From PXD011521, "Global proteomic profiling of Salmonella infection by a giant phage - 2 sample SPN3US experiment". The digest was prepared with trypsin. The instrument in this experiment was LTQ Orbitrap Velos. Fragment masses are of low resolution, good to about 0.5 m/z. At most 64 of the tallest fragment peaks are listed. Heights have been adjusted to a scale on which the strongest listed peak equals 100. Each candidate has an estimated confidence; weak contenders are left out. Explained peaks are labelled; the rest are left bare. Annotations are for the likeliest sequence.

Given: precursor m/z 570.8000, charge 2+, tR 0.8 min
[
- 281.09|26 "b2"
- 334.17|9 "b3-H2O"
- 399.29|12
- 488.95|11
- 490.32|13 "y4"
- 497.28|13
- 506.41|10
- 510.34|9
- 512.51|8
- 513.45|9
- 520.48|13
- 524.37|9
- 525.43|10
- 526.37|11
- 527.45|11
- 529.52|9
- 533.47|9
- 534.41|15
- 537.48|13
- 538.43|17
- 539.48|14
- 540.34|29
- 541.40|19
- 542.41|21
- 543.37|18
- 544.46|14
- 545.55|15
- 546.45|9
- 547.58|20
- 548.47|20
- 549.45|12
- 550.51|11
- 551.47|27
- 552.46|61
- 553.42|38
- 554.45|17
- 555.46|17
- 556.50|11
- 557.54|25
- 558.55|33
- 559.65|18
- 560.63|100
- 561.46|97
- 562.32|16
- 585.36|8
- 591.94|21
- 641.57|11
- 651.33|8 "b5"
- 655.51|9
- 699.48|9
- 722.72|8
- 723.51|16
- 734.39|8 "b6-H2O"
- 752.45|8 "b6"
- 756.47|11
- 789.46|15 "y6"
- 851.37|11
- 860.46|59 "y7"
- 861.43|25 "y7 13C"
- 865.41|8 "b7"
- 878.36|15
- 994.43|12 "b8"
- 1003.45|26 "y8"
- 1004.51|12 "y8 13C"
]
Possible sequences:
  HE[+14.0157]AWITLEK (0.90)
Modified residues: methylation on E2
Elemental formula: C53H81N13O15
Monoisotopic mass: 1139.5975 Da
Share of listed intensity explained: 19%
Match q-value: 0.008
Neutral mass: 1139.585 Da